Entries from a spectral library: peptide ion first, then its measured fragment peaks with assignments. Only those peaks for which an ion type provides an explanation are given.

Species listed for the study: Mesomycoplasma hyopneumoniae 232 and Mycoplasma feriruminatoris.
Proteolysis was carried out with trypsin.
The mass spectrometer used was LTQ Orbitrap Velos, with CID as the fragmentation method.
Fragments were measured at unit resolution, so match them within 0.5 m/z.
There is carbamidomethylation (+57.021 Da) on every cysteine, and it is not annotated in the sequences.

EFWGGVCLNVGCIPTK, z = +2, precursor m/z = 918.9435
345.16, 39 (y3+) | 445.17, 5 (b3-H2O+) | 458.31, 11 (y4+) | 502.17, 12 (b4-H2O+) | 520.12, 6 (b4+)
559.15, 20 (b5-H2O+) | 560.18, 6 (b5-H2O+ iso1) | 618.35, 6 (y5+) | 648.37, 6 (a6+) | 658.37, 11 (b6-H2O+ or y6-NH3+)
675.36, 63 (y6+) | 676.34, 25 (b6+) | 774.44, 24 (y7+) | 775.55, 9 (y7+ iso1) | 781.10, 62 (y14++)
818.40, 5 (b7-H2O+) | 836.55, 6 (b7+) | 854.58, 5 (y15++) | 888.47, 59 (y8+) | 889.48, 20 (y8+ iso1)
949.41, 7 (b8+) | 1001.61, 32 (y9+) | 1002.53, 17 (y9+ iso1) | 1063.59, 6 (b9+) | 1144.58, 29 (b10-H2O+ or y10-NH3+)
1161.60, 100 (y10+) | 1260.73, 10 (y11+) | 1261.71, 6 (y11+ iso1) | 1317.72, 16 (y12+) | 1318.74, 9 (y12+ iso1)
1374.80, 26 (y13+) | 1375.75, 22 (y13+ iso1) | 1475.70, 11 (b13-NH3+) | 1476.76, 5 (b13-NH3+ iso1) | 1492.70, 27 (b13+)
1493.66, 25 (b13+ iso1)
Est. probability: 0.99

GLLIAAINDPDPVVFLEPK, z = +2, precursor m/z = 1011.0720
355.23, 7 (y3-H2O+) | 440.57, 6 (a5+) | 468.45, 6 (b5+) | 511.43, 9 (a6+) | 539.36, 22 (b6+)
633.51, 21 (y5+) | 652.40, 13 (b7+) | 732.49, 12 (y6+) | 749.50, 7 (b8-NH3+) | 750.48, 4 (b8-NH3+ iso1)
766.57, 5 (b8+) | 881.64, 25 (b9+) | 928.67, 14 (y8+) | 929.68, 10 (y8+ iso1) | 1140.69, 100 (y10+)
1141.70, 53 (y10+ iso1) | 1255.80, 34 (y11+) | 1256.82, 24 (y11+ iso1) | 1369.83, 59 (y12+) | 1370.83, 40 (y12+ iso1)
1388.81, 12 (b14+) | 1389.83, 9 (b14+ iso1) | 1482.93, 16 (y13+) | 1483.91, 15 (y13+ iso1) | 1553.99, 11 (y14+)
1555.01, 12 (y14+ iso1) | 1625.09, 9 (y15+) | 1626.07, 8 (y15+ iso1) | 1761.01, 5 (b17-NH3+) | 1778.09, 17 (b17+)
1779.05, 6 (b17+ iso1)
Est. probability: 0.98

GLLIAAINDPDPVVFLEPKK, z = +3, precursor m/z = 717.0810
284.09, 5 (b3+) | 397.33, 4 (b4+) | 468.33, 5 (b5+) | 539.30, 12 (b6+) | 540.45, 2 (b6+ iso1)
634.99, 38 (y11++) | 652.28, 9 (b7+) | 653.46, 4 (b7+ iso1) | 749.59, 45 (y13++) | 761.42, 6 (y6+)
806.09, 58 (y14++) | 841.64, 76 (y15++) | 877.17, 100 (y16++) | 933.73, 27 (y17++) | 978.56, 3 (b10+)
1056.73, 7 (y9+) | 1057.56, 3 (y9+ iso1) | 1268.67, 6 (y11+) | 1269.74, 3 (y11+ iso1)
Est. probability: 0.99

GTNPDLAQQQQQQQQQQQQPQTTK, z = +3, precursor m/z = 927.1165
349.18, 8 (y3+) | 574.25, 100 (y5+) | 575.30, 25 (y5+ iso1) | 598.28, 15 (b6+) | 652.28, 10 (b7-NH3+)
669.41, 16 (b7+) | 702.34, 26 (y6+) | 735.96, 11 (y12++) | 779.40, 10 (b8-H2O+) | 797.35, 17 (b8+)
800.04, 9 (y13++) | 813.47, 8 (y7-NH3+) | 830.50, 22 (y7+) | 831.40, 8 (y7+ iso1) | 958.43, 18 (y8+)
983.09, 14 (y16-H2O++) | 991.89, 12 (y16++) | 1039.75, 26 (b18++) | 1053.57, 12 (b10+) | 1056.13, 42 (y17++)
1086.60, 21 (y9+) | 1091.71, 49 (y18++) | 1103.66, 79 (b19++) | 1147.98, 14 (y19++) | 1181.62, 9 (b11+)
1214.57, 9 (y10+) | 1254.31, 27 (y21++) | 1309.50, 16 (b12+) | 1437.72, 8 (b13+) | 1565.83, 8 (b14+)
Est. probability: 0.99

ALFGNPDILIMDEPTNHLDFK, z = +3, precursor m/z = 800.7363
294.21, 2 (y2+) | 503.39, 3 (b5+) | 633.67, 3 (y16+++) | 671.55, 5 (y17+++) | 674.11, 3 (y11++)
739.66, 33 (y19+++) | 814.45, 2 (b15++) | 843.71, 2 (y14++) | 901.29, 4 (y15++) | 949.76, 100 (y16++)
971.68, 4 (y8+) | 1006.77, 22 (y17++) | 1035.27, 55 (y18++) | 1053.97, 2 (b19++) | 1054.71, 3 (b10+)
1100.72, 2 (y9+) | 1101.67, 2 (y9+ iso1) | 1108.86, 95 (y19++) | 1346.60, 2 (y11+)
Est. probability: 0.99